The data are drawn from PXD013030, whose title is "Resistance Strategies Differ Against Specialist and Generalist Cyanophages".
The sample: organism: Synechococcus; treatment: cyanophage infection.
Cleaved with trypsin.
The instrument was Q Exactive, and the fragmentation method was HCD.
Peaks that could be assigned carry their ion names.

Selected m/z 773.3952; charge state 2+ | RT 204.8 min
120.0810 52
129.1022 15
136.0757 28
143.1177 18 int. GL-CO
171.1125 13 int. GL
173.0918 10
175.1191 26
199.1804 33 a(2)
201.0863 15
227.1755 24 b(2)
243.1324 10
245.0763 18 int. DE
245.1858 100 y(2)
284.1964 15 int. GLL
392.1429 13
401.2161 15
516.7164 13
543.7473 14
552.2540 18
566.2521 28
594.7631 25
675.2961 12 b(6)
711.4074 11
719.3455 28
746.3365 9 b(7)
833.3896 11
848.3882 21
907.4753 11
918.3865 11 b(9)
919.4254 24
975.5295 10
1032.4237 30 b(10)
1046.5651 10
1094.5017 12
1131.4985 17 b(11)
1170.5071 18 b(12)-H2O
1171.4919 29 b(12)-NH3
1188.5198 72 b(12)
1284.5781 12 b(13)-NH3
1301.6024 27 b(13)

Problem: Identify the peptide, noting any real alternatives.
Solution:
#1 LLDEGM(+15.99)AGDNVGLLL - confident, 99%

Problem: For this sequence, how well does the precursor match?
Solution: Taking 773.3951 as the calculated m/z, the error equals +0.2 ppm.

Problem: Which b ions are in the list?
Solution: b2, b6, b7, b9, b10, b11, b12 and b13.

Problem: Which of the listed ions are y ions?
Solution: y2.